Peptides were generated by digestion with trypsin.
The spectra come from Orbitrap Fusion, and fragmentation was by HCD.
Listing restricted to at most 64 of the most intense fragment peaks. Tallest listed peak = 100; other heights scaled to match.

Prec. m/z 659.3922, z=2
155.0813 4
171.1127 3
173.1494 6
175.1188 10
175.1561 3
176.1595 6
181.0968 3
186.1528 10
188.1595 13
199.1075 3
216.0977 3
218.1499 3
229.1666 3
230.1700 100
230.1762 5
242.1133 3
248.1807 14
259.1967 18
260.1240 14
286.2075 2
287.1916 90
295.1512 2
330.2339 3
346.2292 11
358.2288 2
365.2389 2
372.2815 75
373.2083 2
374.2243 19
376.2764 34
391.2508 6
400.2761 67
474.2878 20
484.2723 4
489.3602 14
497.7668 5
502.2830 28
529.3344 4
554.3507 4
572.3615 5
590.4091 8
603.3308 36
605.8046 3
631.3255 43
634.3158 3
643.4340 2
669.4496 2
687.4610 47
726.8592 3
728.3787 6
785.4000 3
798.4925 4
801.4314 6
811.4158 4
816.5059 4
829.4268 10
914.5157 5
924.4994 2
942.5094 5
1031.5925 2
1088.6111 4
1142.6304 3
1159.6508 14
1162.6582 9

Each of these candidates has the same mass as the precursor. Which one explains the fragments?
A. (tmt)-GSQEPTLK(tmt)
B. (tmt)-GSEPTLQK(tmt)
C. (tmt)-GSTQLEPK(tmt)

A; (tmt)-GSQEPTLK(tmt). Match counts for b and y ions: 13 for A, 5 for B and 7 for C.

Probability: 99%
Assigned peaks: 171.1127 is internal PT-CO; 181.0968 is internal PT-H2O; 199.1075 is internal PT; 216.0977 is internal SQ; 230.1700 is cleaved tag; 259.1967 is a1; 287.1916 is b1; 346.2292 is a2; 374.2243 is b2; 376.2764 is y1; 474.2878 is a3; 484.2723 is b3-H2O; 489.3602 is y2; 502.2830 is b3; 590.4091 is y3; 603.3308 is a4; 631.3255 is b4; 669.4496 is y4-H2O; 687.4610 is y4; 728.3787 is b5; 798.4925 is y5-H2O; 801.4314 is a6; 811.4158 is b6-H2O; 816.5059 is y5; 829.4268 is b6; 914.5157 is a7; 924.4994 is b7-H2O; 942.5094 is b7; 1031.5925 is y7